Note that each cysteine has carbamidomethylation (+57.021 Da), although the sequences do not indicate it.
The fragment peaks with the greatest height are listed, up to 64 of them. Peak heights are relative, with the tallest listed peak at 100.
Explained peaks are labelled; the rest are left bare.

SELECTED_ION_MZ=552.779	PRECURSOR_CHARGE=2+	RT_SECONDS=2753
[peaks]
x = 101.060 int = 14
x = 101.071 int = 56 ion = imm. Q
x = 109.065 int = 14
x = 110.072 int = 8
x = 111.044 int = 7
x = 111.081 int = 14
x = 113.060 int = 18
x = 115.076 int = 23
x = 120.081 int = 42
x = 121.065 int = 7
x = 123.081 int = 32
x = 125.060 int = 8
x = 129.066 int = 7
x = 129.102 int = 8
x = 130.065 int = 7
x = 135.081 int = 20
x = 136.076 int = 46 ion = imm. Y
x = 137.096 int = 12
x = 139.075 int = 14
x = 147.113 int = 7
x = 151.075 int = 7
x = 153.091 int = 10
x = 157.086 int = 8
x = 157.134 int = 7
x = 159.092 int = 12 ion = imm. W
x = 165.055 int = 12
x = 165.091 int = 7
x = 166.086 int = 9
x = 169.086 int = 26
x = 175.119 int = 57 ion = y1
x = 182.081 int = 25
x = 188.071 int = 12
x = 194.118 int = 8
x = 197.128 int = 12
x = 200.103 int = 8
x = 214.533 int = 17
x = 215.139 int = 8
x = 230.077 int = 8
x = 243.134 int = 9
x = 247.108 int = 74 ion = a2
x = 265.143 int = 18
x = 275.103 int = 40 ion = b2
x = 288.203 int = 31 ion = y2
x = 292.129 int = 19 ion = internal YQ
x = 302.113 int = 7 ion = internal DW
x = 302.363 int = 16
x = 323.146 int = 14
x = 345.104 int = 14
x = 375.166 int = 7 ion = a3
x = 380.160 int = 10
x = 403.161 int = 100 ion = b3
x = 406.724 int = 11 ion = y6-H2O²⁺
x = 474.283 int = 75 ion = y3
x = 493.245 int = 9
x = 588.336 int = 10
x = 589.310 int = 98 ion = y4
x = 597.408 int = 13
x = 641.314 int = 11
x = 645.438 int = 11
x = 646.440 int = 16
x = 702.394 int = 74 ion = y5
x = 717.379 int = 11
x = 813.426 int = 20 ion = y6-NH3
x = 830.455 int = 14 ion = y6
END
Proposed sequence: (pyro)-QYQLDWIR
Probability: 65%
Next best: (pyro)-QYQLDWLR - 35%
Leucine and isoleucine cannot be told apart here.
Observed mass: 1103.543 Da

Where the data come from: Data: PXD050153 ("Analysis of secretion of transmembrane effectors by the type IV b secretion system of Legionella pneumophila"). The analysed material came from Legionella pneumophila. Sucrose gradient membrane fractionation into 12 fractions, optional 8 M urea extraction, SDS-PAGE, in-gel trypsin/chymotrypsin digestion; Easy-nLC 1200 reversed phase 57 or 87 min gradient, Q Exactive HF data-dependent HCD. The protein sample was treated with trypsin for digestion. Spectra were acquired by HCD fragmentation.